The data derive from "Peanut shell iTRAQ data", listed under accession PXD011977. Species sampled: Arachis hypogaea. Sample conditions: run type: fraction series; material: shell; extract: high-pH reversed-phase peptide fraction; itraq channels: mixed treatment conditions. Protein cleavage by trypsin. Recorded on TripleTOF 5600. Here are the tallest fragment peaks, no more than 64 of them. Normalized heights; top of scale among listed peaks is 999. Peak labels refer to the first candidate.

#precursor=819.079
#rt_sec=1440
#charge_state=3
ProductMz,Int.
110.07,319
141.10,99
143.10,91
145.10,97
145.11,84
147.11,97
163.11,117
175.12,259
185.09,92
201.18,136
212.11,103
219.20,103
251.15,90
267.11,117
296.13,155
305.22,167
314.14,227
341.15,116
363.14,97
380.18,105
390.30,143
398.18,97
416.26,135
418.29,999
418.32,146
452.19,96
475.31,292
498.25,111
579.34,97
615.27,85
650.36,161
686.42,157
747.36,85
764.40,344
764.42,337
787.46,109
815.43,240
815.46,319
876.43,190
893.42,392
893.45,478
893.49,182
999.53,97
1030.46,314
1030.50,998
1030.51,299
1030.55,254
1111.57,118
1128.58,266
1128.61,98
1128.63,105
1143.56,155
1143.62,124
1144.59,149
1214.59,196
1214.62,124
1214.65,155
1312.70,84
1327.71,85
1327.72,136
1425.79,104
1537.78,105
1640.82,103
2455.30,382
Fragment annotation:
175.12	y1 +R
416.26	y4 +GLA
650.36	y6 +AY
764.40	y7 +N
893.45	y8 +E
1030.51	y9 +H
1214.62	y11 +AI
1327.71	y12 +L
1640.82	y15 +PSE
418.29	b1 +[iTRAQ8plex]-I
475.31	b2 +G
686.42	b4 +PN
815.46	b5 +E
999.53	b7 +PS
1128.58	b8 +E
1312.70	b10 +LA
1425.79	b11 +I
747.36	y7-NH3
876.43	y8-NH3
1111.57	b8-NH3
390.30	a1
787.46	a5
251.15	internal-IH
314.14	internal-EPS
452.19	internal-HENA
498.25	internal-PSELA
110.07	imm(H)
Peptide matches:
1. [iTRAQ8plex]-IGPNEPSELAIHENAYGLAR (0.99)
Molecular formula: C101[13C]7H171N30[15N]O34
Matched intensity: 47%
Backbone bonds with an ion: 14 of 19
Observed mass: 2454.215 Da